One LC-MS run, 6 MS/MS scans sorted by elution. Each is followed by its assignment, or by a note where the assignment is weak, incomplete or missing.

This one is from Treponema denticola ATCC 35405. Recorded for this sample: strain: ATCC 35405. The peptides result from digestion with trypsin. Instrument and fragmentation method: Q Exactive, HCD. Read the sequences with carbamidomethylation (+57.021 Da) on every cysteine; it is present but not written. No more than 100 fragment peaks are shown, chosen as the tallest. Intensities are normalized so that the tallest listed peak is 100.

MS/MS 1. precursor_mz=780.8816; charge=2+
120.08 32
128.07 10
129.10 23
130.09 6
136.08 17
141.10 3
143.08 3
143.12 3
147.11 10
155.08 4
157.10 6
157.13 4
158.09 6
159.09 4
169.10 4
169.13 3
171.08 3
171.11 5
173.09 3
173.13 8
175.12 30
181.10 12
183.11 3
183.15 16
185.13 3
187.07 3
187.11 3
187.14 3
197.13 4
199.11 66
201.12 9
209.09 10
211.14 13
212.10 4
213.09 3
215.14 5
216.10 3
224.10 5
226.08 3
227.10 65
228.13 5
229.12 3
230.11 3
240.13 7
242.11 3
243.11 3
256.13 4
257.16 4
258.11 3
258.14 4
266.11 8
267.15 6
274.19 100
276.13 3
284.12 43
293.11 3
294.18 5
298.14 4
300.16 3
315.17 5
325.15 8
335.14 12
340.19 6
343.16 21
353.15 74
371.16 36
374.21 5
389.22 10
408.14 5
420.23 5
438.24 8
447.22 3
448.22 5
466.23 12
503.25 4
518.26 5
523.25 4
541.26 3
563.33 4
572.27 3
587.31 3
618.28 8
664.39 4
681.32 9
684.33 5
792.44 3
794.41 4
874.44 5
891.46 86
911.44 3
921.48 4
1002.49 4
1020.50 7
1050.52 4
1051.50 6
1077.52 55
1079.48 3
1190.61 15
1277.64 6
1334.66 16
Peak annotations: 128.07 (a1); 136.08 (immonium Y); 143.12 (internal LG-28); 158.09 (y1-17); 171.11 (internal LG); 173.13 (internal SL-28); 175.12 (y1); 183.11 (internal SL-18); 183.15 (internal PL-28); 187.07 (internal GE); 199.11 (a2); 201.12 (internal SL); 209.09 (b2-18); 211.14 (internal PL); 216.10 (internal AGS); 227.10 (b2); 240.13 (internal GSL-18); 256.13 (a3); 257.16 (y2-17); 258.14 (internal GSL); 266.11 (b3-18); 274.19 (y2); 284.12 (b3); 293.11 (internal YE); 300.16 (internal LGE); 315.17 (internal GSLG); 340.19 (internal EPL); 343.16 (a4); 353.15 (b4-18); 371.16 (b4); 374.21 (internal PLY); 389.22 (y3); 408.14 (internal YED); 466.23 (b5-18); 503.25 (internal EPLY); 518.26 (y4); 523.25 (b6-18); 541.26 (b6); 618.28 (internal PLYED); 681.32 (y5); 794.41 (y6); 874.44 (y7-17); 891.46 (y7); 1002.49 (y8-18); 1020.50 (y8); 1077.52 (y9); 1190.61 (y10); 1277.64 (y11); 1334.66 (y12)
Assignment: (+26.02)-EAGSLGEPLYEDVR
Match confidence: fairly confident, 85%
Mass error: +1.2 ppm
Neutral mass: 1559.749 Da
Residues the ladder does not order: E1-A2

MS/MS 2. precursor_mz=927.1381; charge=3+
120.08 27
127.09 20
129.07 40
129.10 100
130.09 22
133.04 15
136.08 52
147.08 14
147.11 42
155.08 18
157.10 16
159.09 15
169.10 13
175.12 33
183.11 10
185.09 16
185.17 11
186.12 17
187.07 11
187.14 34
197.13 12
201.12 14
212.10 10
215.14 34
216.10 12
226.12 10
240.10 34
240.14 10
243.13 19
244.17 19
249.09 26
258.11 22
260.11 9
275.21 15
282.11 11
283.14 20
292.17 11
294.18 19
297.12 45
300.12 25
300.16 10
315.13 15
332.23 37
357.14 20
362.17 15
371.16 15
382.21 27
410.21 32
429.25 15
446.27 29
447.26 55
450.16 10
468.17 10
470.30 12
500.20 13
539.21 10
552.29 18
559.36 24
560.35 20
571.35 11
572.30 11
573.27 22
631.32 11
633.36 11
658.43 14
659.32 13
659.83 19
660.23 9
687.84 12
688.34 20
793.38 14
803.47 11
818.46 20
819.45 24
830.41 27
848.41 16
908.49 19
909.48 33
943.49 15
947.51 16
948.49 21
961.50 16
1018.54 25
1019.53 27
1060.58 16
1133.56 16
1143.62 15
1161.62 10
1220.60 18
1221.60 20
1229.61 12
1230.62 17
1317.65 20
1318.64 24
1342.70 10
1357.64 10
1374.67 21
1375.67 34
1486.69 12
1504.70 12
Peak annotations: 129.10 (y1-18); 130.09 (y1-17); 133.04 (immonium C(cam)); 136.08 (immonium Y); 147.11 (y1); 240.10 (b2-18); 258.11 (b2); 275.21 (y2); 282.11 (internal PSD-18); 297.12 (b3-18); 300.12 (internal PSD); 300.16 (internal LEG); 315.13 (b3); 332.23 (y3); 357.14 (internal GPSD); 371.16 (internal EGPS); 410.21 (b4-18); 429.25 (y4-17); 446.27 (y4); 470.30 (internal KELV); 500.20 (internal PSDAE); 559.36 (y5); 572.30 (b10-18^2); 573.27 (b5-18); 658.43 (y6); 659.32 (y12^2); 659.83 (y12^2+i); 660.23 (internal PSDAEC); 687.84 (y13^2); 688.34 (y13^2+i); 818.46 (y7); 830.41 (b7-18); 848.41 (b7); 943.49 (b8-18); 947.51 (y8); 961.50 (b8); 1018.54 (y9); 1019.53 (y9+i); 1133.56 (y10); 1161.62 (b10); 1220.60 (y11); 1221.60 (y11+i); 1317.65 (y12); 1357.64 (y13-17); 1374.67 (y13); 1375.67 (y13+i); 1486.69 (y14-17)
Assignment: EQGLYKELVTLEGPSDAECVINGKK isolated at M+2
Match confidence: fairly confident, 95%
Neutral mass: 2778.392 Da (M+2 peak)
Residues the ladder does not order: E1-Q2, L4-E7, V9-T10, L11-E12

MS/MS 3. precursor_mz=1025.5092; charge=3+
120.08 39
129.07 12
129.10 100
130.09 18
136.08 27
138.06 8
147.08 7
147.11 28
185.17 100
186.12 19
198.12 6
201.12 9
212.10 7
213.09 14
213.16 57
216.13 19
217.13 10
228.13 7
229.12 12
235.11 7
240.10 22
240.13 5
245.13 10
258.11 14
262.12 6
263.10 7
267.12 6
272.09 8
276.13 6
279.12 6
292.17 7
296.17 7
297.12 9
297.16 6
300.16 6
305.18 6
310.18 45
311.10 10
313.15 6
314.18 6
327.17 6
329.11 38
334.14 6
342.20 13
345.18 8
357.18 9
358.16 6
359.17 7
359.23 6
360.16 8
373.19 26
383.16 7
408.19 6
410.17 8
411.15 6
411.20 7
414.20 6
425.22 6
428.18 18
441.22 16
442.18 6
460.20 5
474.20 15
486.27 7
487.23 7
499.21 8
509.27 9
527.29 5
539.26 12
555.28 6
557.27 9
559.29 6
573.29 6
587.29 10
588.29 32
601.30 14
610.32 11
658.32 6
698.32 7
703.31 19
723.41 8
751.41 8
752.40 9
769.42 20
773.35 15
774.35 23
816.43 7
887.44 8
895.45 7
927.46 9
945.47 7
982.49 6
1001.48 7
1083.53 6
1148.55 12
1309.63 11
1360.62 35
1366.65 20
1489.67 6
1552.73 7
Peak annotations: 120.08 (immonium F); 129.10 (y1-18); 130.09 (y1-17); 136.08 (immonium Y); 147.08 (y2-17^2); 147.11 (y1); 185.17 (a2); 186.12 (internal GK); 198.12 (internal SK-18); 201.12 (internal VE-28); 212.10 (internal NP); 213.09 (internal PD); 213.16 (b2); 216.13 (internal SK); 217.13 (internal PF-28); 228.13 (internal NL); 229.12 (internal VE); 235.11 (internal DF-28); 240.10 (internal EQ-18); 245.13 (internal PF); 258.11 (internal EQ); 262.12 (internal FN); 263.10 (internal DF); 276.13 (internal FQ); 279.12 (internal FM); 292.17 (y2-18); 300.16 (internal GKN); 310.18 (y2); 314.18 (internal QGK); 327.17 (internal SKE-18); 334.14 (internal ADF); 342.20 (b3); 345.18 (internal SKE); 357.18 (internal VEQ); 359.17 (internal NPF); 360.16 (internal PDF); 373.19 (internal PFQ); 414.20 (internal VEQG); 441.22 (y3); 460.20 (internal DSKE); 474.20 (internal PDFN); 486.27 (internal PFQL); 509.27 (b5-18); 527.29 (b5); 588.29 (y4); 601.30 (internal PFQLD); 658.32 (internal PDFNLA); 703.31 (y5); 751.41 (b7-18); 752.40 (b7-17); 769.42 (b7); 774.35 (y6); 887.44 (y7); 1001.48 (y8); 1148.55 (y9); 1360.62 (y11); 1366.65 (y23^2); 1489.67 (y12)
Assignment: LVEQGKNPFQLDSKEPDFNLADFMYK isolated at M+1
Match confidence: confident, 99%
Neutral mass: 3073.506 Da (M+1 peak)
Residues the ladder does not order: L1-V2, Q4-G5, K6-N7, P8-K14, P16-D17

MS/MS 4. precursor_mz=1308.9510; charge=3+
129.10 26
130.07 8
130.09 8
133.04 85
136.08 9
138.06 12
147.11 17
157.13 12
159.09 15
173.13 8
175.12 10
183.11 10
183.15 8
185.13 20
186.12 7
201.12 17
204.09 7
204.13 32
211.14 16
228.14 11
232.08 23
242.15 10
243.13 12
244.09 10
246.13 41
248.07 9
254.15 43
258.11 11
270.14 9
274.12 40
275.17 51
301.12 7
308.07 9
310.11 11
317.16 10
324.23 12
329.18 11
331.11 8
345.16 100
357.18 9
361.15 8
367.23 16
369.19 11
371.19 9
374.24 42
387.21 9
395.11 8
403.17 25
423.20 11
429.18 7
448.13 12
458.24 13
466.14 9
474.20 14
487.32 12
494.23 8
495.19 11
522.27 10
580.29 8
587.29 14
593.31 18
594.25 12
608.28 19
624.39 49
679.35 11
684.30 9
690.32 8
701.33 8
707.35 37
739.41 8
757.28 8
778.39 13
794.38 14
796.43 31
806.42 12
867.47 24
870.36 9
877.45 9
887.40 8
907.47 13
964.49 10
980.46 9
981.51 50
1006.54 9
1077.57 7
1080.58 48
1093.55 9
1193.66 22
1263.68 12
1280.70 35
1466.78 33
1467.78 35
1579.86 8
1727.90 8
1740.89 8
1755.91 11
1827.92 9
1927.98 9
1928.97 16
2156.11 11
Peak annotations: 129.10 (y1-18); 130.09 (y1-17); 133.04 (immonium C(cam)); 147.11 (y1); 157.13 (a2); 159.09 (immonium W); 173.13 (internal VT-28); 183.11 (internal VT-18); 185.13 (b2); 186.12 (y2-18); 201.12 (internal VT); 204.13 (y2); 228.14 (internal GIG); 232.08 (internal AC); 242.15 (internal IGA); 243.13 (internal LE); 244.09 (internal EN); 246.13 (internal CL-28); 248.07 (internal SC); 258.11 (internal GEA); 274.12 (internal CL); 275.17 (y3); 301.12 (internal ENG); 308.07 (internal CM(+15.99)); 310.11 (internal GDH); 317.16 (a3); 329.18 (internal GAVT); 345.16 (b3); 357.18 (internal LEN); 361.15 (internal SCI); 369.19 (internal IWS-18); 374.24 (y4); 387.21 (internal IWS); 403.17 (internal CLE); 423.20 (internal GDHI); 458.24 (b4); 466.14 (internal ACM(+15.99)S); 474.20 (internal ACLE); 487.32 (y5); 587.29 (b5); 624.39 (y6); 684.30 (b6-17); 701.33 (b6); 739.41 (y7); 796.43 (y8); 867.47 (y9); 870.36 (b8-17); 887.40 (b8); 964.49 (y18^2); 981.51 (y10); 1080.58 (y11); 1193.66 (y12); 1263.68 (y13-17); 1280.70 (y13); 1466.78 (y14); 1467.78 (y14+i); 1579.86 (y15); 1927.98 (y18); 1928.97 (y18+i)
Assignment: LACLENGEACM(+15.99)SASSGIGAVTSCIWSIVNAGDHIVAGK isolated at M+3
Match confidence: confident, 99%
Neutral mass: 3923.831 Da (M+3 peak)
Residues the ladder does not order: L1-A2, G7-E8, A9-V20, T21-C23

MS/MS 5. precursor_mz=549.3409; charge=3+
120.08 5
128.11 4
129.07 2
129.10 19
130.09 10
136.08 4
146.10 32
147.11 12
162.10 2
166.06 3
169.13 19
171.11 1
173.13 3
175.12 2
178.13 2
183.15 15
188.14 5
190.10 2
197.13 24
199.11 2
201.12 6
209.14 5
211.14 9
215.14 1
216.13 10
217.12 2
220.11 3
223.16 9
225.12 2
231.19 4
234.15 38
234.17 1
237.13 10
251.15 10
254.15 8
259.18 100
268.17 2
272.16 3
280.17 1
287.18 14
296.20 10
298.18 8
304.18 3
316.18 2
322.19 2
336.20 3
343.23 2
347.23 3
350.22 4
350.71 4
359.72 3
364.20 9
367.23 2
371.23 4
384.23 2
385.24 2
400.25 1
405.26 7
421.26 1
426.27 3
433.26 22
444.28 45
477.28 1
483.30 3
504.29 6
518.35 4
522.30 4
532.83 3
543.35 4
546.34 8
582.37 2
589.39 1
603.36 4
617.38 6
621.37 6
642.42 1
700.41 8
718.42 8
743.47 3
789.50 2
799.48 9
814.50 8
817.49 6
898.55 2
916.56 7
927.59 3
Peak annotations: 120.08 (immonium F); 129.10 (y1-18); 130.09 (y1-17); 146.10 (a1); 147.11 (y1); 169.13 (internal PV-28); 173.13 (internal TV-28); 183.15 (internal LP-28); 197.13 (internal PV); 201.12 (internal TV); 209.14 (internal VH-28); 211.14 (internal LP); 216.13 (y2-18); 217.12 (y2-17); 223.16 (internal HI-28); 234.15 (y2); 237.13 (internal VH); 251.15 (internal HI); 254.15 (internal ATV-18); 259.18 (a2); 272.16 (internal ATV); 280.17 (internal PIS-18); 287.18 (b2); 296.20 (internal PVV); 298.18 (internal PIS); 322.19 (internal HIA); 336.20 (internal VVH); 347.23 (y3); 350.22 (internal VHI); 371.23 (internal ATVV); 384.23 (b3); 385.24 (internal IATV); 421.26 (internal VHIA); 426.27 (y4-18); 433.26 (internal PVVH); 444.28 (y4); 483.30 (b4); 532.83 (y10^2); 543.35 (y5); 546.34 (internal PVVHI); 582.37 (b5); 617.38 (internal PVVHIA); 642.42 (y6); 743.47 (y7); 814.50 (y8); 927.59 (y9)
Assignment: (+26.02)-FLPVVHIATVVPISK
Match confidence: fairly confident, 85%
Mass error: +2.5 ppm
Neutral mass: 1645.001 Da
Residues the ladder does not order: F1-L2

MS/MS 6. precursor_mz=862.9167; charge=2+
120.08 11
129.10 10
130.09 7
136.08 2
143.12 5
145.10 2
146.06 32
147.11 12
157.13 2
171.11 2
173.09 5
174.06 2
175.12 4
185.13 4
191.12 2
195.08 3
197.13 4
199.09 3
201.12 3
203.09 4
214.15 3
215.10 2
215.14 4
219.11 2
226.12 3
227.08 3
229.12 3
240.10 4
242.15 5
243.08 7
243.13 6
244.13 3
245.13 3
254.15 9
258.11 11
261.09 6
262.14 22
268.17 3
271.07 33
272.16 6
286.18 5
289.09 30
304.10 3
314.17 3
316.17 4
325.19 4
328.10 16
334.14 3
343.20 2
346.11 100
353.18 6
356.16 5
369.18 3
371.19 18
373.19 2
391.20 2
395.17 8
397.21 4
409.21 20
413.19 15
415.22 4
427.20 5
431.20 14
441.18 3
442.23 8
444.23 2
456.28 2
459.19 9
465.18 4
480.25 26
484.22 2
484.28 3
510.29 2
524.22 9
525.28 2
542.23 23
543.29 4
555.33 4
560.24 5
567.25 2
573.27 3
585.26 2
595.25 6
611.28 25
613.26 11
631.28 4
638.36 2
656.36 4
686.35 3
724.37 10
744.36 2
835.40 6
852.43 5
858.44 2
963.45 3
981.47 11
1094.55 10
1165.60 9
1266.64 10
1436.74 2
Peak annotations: 120.08 (immonium F); 129.10 (y1-18); 130.09 (y1-17); 143.12 (internal GL-28); 145.10 (internal TA-28); 146.06 (a1); 147.11 (y1); 157.13 (internal AL-28); 171.11 (internal GL); 173.09 (internal TA); 174.06 (b1); 185.13 (internal AL); 191.12 (internal AF-28); 197.13 (internal LT-18); 203.09 (internal MA); 214.15 (internal QI-28); 215.14 (internal LT); 219.11 (internal AF); 240.10 (internal EQ-18); 242.15 (internal QI); 243.13 (internal LE); 244.13 (y2-18); 245.13 (internal IM); 254.15 (internal GLT-18); 258.11 (internal EQ); 261.09 (a2); 262.14 (y2); 268.17 (internal LTA-18); 271.07 (b2-18); 272.16 (internal GLT); 286.18 (internal LTA); 289.09 (b2); 314.17 (internal ALE); 316.17 (internal IMA); 328.10 (b3-18); 334.14 (internal AFD); 343.20 (internal GLTA); 346.11 (b3); 353.18 (internal LEQ-18); 371.19 (internal LEQ); 373.19 (internal QIM); 391.20 (y3-18); 409.21 (y3); 415.22 (internal TALE); 431.20 (a4); 441.18 (b4-18); 442.23 (internal ALEQ); 444.23 (internal QIMA); 459.19 (b4); 465.18 (internal MAFD); 480.25 (y4); 542.23 (b5-18); 560.24 (b5); 611.28 (y5); 613.26 (b6-18); 631.28 (b6); 724.37 (y6); 744.36 (b7); 835.40 (y7-17); 852.43 (y7); 963.45 (y8-18); 981.47 (y8); 1094.55 (y9); 1165.60 (y10); 1266.64 (y11); 1436.74 (y13)
Assignment: (+42.01)-MDGLTALEQIMAFDK
Match confidence: leaning, 80%
Neutral mass: 1723.819 Da